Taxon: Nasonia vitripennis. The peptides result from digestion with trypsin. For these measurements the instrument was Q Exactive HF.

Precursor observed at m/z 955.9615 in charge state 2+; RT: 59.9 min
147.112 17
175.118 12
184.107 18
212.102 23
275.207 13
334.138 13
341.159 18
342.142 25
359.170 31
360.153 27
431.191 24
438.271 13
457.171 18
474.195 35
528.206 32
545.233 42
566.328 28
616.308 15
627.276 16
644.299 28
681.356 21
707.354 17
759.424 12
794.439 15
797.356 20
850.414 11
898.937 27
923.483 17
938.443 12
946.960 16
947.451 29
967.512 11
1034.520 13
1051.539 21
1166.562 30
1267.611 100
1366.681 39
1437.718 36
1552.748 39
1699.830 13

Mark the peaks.
y1 +K = 147.112; y2 +K = 275.207; y3 +Y = 438.271; y4 +Q = 566.328; y5 +D = 681.356; y6 +L = 794.439; y7 +E = 923.483; y8 +Q = 1051.539; y9 +D = 1166.562; y10 +T = 1267.611; y11 +V = 1366.681; y12 +A = 1437.718; y13 +D = 1552.748; y14 +F = 1699.830; y14++ = 850.414; y15++ +P = 898.937; b2 +NP = 212.102; b3 +F = 359.170; b4 +D = 474.195; b5 +A = 545.233; b6 +V = 644.299; y8-NH3 = 1034.520; b3-H2O = 341.159; b3-NH3 = 342.142; b4-NH3 = 457.171; b5-NH3 = 528.206; b6-NH3 = 627.276; a2 = 184.107; a6 = 616.308; p-H2O++ = 946.960; p-NH3++ = 947.451; internal FDA = 334.138; internal PFD = 360.153; internal PFDA = 431.191

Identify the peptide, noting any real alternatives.
NPFDAVTDQELDQYKK - very high, 99%

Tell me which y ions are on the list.
y1, y2, y3, y4, y5, y6, y7, y8, y9, y10, y11, y12, y13, y14 and y15.